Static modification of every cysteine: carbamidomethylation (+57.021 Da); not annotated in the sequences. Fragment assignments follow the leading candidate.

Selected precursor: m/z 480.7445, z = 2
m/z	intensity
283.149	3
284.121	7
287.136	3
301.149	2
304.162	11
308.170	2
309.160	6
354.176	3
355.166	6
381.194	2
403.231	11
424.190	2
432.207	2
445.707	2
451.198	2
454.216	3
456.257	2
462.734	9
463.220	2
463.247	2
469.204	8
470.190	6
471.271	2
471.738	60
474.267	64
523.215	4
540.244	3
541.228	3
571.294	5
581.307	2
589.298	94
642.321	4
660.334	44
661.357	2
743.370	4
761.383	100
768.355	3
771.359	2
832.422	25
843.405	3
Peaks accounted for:
- b(3)-NH3, 284.121
- y(2)-NH3, 287.136
- b(3), 301.149
- y(2), 304.162
- b(4)-H2O, 354.176
- b(4)-NH3, 355.166
- y(7)^2, 381.194
- y(3), 403.231
- y(4)-H2O, 456.257
- b(5)-H2O, 469.204
- b(5)-NH3, 470.190
- prec-H2O^2, 471.738
- y(4), 474.267
- b(6)-H2O, 540.244
- b(6)-NH3, 541.228
- y(5)-H2O, 571.294
- y(5), 589.298
- y(6)-H2O, 642.321
- y(6), 660.334
- y(7)-H2O, 743.370
- y(7), 761.383
- b(8)-H2O, 768.355
- y(8), 832.422
Rank 1: QATADAVER - very high, 99%
Mods: none | Calculated monoisotopic mass: 959.4672 Da | Backbone bonds with an ion: 7 of 8 | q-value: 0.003 | Residues whose order the peaks leave open: E8-R9

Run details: Species in the dataset: Pichia kudriavzevii and Pichia kluyveri. The sample: material: cells from culture; treatment: mono-culture. The digest was prepared with trypsin. Instrument: timsTOF Pro.